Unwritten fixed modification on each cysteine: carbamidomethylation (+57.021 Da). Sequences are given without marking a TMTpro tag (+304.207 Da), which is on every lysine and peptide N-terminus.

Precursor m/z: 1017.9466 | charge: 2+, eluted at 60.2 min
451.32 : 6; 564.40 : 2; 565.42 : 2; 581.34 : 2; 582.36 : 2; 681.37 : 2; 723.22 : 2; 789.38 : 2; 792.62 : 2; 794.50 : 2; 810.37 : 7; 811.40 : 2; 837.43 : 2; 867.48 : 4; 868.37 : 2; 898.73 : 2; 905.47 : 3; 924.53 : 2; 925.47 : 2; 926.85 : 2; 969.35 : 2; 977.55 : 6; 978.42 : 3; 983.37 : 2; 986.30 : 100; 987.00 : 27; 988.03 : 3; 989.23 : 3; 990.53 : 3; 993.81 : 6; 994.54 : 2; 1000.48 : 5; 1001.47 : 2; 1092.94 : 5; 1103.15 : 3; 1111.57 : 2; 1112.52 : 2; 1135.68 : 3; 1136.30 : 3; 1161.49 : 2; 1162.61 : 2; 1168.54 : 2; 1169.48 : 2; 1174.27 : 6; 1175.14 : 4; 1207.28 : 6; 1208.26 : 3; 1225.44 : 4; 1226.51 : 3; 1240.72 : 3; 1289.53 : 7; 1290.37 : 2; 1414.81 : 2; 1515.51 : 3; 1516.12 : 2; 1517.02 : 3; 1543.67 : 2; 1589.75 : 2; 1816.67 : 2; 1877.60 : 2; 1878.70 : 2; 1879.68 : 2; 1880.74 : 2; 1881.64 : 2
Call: MGGMEGPFGGGM[Oxidation]ENMGR
Certainty: 50%
Could also be: MGGMEGPFGGGMENM[Oxidation]GR, 40%
Taxon: Homo sapiens
Measured neutral mass: 2033.879 Da
Ion assignments for the leading candidate:
- 681.37: b4
- 924.53: y9
- 925.47: y9 M+1
- 1111.57: b8
- 1112.52: b8 M+1

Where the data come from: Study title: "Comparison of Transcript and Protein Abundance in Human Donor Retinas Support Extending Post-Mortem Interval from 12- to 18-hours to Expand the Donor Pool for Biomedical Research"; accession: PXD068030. Sample from Homo sapiens. Recorded for this sample: material: retina (macular punch inferior to fovea); mixed in multiplex: post-mortem interval 12 h and 18 h, 7 donors; fraction: high pH fraction 23% acetonitrile. For digestion, trypsin was used. MS/MS on Orbitrap Eclipse, fragmentation by CID. The fragment scans are low resolution (about ±0.5 m/z).